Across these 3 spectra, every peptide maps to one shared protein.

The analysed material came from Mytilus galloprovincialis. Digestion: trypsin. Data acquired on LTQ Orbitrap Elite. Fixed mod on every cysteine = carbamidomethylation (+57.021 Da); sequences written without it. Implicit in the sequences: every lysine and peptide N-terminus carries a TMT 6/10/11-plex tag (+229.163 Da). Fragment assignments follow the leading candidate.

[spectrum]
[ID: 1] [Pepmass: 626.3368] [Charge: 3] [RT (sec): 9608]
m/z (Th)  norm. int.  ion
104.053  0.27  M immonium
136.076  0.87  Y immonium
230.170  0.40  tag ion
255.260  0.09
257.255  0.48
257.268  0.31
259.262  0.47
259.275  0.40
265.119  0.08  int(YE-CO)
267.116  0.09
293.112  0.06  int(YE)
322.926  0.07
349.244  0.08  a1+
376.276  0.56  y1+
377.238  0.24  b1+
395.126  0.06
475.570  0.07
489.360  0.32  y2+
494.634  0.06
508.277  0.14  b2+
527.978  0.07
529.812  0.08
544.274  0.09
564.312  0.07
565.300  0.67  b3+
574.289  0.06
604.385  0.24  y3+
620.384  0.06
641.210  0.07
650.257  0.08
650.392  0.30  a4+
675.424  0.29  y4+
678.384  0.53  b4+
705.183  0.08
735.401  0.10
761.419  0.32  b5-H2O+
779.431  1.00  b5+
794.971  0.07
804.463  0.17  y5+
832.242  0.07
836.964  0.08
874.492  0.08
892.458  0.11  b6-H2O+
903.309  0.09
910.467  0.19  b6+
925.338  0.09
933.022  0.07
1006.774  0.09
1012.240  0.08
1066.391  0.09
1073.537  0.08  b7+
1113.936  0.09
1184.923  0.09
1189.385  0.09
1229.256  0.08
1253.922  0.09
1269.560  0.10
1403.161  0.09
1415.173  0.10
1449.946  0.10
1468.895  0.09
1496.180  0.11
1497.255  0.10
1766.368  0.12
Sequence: FMGITMYEADIK
How sure: very high, 99%
Other possibilities: n/a

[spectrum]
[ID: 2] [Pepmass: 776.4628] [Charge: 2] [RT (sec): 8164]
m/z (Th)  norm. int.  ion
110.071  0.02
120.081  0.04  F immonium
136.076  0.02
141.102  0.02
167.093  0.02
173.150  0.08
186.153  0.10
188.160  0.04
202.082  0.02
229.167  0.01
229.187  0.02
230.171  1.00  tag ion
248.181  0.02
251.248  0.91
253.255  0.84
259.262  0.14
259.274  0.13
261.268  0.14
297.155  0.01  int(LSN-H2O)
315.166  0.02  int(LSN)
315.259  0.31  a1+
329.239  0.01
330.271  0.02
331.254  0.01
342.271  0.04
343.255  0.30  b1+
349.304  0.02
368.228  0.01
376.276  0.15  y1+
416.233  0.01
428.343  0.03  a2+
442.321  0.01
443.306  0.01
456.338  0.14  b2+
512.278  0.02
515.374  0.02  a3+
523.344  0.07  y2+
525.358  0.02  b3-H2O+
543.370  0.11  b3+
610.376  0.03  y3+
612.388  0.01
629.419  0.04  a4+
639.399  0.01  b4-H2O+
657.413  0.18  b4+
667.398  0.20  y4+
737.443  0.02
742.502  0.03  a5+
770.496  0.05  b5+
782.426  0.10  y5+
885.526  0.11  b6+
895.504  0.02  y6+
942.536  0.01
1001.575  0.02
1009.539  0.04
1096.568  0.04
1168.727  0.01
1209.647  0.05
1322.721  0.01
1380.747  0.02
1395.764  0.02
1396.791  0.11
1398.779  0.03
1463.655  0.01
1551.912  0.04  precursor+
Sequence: ILSNIDGSFK
How sure: very high, 99%
Other possibilities: n/a

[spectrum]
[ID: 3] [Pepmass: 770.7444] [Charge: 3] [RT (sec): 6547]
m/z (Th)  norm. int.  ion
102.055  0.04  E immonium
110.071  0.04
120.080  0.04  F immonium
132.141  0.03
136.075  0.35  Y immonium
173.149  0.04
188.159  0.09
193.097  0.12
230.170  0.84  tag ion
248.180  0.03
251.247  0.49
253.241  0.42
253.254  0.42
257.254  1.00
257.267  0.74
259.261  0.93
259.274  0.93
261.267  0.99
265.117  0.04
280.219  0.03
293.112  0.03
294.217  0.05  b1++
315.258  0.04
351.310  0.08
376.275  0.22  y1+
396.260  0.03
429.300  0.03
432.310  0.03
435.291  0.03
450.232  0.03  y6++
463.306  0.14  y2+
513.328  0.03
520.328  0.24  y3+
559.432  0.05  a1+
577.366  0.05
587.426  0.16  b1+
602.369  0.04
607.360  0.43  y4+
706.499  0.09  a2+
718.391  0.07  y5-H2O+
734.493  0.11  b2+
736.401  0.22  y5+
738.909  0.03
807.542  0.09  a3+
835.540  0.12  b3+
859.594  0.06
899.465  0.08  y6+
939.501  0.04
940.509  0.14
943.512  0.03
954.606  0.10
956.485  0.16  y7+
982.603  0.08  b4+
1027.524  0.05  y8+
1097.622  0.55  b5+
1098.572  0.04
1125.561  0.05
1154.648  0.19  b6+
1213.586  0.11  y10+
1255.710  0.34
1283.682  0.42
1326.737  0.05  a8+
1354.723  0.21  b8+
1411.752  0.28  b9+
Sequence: KFTFN(+0.98)GEAGYESGSK
How sure: very high, 99%
Other possibilities: n/a

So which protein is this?
Uncharacterized protein (MGAL_10B007857, A0A8B6DKJ4).

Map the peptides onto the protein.
KFTFNGEAGYESGSK (131-145), FMGITMYEADIK (376-387), ILSNIDGSFK (435-444).

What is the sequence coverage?
6%, that is 37 of 576 residues.